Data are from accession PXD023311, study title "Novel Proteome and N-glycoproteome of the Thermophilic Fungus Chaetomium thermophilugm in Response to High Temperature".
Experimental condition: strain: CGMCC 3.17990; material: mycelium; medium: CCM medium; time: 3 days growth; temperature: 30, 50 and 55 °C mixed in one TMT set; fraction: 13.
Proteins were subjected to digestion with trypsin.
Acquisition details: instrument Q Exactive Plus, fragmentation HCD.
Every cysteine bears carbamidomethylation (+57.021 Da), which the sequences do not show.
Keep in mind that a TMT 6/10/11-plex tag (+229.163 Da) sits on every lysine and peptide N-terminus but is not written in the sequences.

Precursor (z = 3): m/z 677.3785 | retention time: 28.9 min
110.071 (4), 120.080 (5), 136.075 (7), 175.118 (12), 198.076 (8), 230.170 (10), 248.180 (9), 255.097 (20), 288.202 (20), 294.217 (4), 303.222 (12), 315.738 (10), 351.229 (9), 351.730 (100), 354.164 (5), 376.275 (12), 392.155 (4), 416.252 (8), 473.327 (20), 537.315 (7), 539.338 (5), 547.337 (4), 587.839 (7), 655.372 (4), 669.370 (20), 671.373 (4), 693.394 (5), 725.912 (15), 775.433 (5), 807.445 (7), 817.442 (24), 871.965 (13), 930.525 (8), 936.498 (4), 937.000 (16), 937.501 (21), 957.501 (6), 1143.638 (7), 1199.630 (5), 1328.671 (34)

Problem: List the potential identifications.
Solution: KN[Deamidated]ELETYIYELR, 99%

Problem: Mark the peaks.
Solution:
136.075  imm Y
175.118  y1
230.170  tag ion
288.202  y2
294.217  b1++
351.730  b2++
416.252  b3++
537.315  b5++
587.839  b6++
669.370  b7++
671.373  parent-H2O+++
693.394  y5
725.912  b8++
807.445  b9++
871.965  b10++
957.501  y7
1199.630  y9
1328.671  y10